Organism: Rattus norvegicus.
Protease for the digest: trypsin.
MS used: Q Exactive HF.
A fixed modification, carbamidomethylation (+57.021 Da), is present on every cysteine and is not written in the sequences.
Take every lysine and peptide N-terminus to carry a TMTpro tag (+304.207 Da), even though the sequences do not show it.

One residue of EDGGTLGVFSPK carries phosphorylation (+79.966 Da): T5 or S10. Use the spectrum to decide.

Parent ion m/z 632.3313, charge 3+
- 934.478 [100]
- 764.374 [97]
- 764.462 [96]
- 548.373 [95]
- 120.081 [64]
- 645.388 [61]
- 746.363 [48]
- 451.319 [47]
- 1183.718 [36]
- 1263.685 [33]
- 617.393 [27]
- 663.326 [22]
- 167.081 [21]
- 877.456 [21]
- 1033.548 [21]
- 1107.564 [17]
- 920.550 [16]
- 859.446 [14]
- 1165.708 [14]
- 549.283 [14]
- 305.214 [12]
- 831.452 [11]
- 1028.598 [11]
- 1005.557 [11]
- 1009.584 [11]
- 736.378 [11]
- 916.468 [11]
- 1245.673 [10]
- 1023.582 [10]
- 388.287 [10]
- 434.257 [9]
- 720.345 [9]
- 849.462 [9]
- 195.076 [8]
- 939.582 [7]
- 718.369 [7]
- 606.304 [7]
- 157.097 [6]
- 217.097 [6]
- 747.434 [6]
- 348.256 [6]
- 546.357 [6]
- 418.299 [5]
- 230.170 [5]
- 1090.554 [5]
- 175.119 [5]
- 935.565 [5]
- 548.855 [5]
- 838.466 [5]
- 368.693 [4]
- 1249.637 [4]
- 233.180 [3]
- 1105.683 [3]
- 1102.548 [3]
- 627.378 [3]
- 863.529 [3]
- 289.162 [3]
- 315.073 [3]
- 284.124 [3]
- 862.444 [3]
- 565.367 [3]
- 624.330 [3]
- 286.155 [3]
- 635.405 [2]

The fragment evidence, b_5 at 764.374, b_6 at 877.456 and b_7 at 934.478, agrees with S10 but not with T5. EDGGTLGVFS(ph)PK, modified at S10.

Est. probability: 99%
Fragment assignments: 451.319 y_1 | 548.373 y_2 | 862.444 y_4 | 434.257 b_1 | 549.283 b_2 | 606.304 b_3 | 663.326 b_4 | 764.374 b_5 | 877.456 b_6 | 934.478 b_7 | 1033.548 b_8 | 617.393 y_3-H3PO4 | 764.462 y_4-H3PO4 | 863.529 y_5-H3PO4 | 920.550 y_6-H3PO4 | 746.363 b_5-H2O | 859.446 b_6-H2O | 916.468 b_7-H2O | 1249.637 b_10-H3PO4 | 736.378 a_5 | 849.462 a_6 | 1005.557 a_8 | 157.097 internal-GV | 315.073 internal-FS(ph) | 120.081 imm F | 305.214 intact tag